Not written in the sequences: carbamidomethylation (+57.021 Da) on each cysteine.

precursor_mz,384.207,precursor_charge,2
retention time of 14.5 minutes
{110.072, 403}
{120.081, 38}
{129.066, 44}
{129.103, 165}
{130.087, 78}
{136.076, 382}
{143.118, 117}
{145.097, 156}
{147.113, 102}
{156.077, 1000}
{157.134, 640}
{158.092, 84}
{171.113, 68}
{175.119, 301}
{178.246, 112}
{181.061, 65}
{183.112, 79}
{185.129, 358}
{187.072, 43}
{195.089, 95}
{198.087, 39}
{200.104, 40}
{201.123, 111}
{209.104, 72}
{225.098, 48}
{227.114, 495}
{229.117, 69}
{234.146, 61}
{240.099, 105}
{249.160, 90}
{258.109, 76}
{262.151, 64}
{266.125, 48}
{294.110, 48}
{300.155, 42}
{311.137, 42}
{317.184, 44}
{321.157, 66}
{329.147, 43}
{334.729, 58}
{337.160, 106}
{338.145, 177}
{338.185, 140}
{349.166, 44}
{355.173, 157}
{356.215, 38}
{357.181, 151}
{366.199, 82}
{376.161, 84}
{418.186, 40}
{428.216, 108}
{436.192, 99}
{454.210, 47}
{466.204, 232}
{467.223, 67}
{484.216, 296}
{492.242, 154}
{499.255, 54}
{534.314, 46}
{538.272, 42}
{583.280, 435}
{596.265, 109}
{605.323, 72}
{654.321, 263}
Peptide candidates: {"LAVEQAH": "99%"}
Mods: none; Explained intensity: 60%; Bond coverage: 6 of 6; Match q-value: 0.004; Termini: one end was not made by the enzyme; Residues whose order the peaks leave open: none
Annotated peaks: H immonium at 110.072 | int(AV-CO) at 143.118 | y1 at 156.077 | a2 at 157.134 | int(AV) at 171.113 | b2 at 185.129 | int(QA) at 200.104 | int(VE-CO) at 201.123 | y2-H2O at 209.104 | y2 at 227.114 | int(VE) at 229.117 | int(EQ-H2O) at 240.099 | int(EQ) at 258.109 | int(AVE) at 300.155 | int(EQA-H2O) at 311.137 | int(EQA) at 329.147 | y3-H2O at 337.160 | y3-NH3 at 338.145 | y3 at 355.173 | int(AVEQ) at 428.216 | y4-H2O at 466.204 | y4 at 484.216 | y5 at 583.280 | y6 at 654.321

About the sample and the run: Species sampled: Moorella thermoacetica ATCC 39073. The digesting enzyme was trypsin. Spectra were recorded on Orbitrap Fusion Lumos using HCD fragmentation.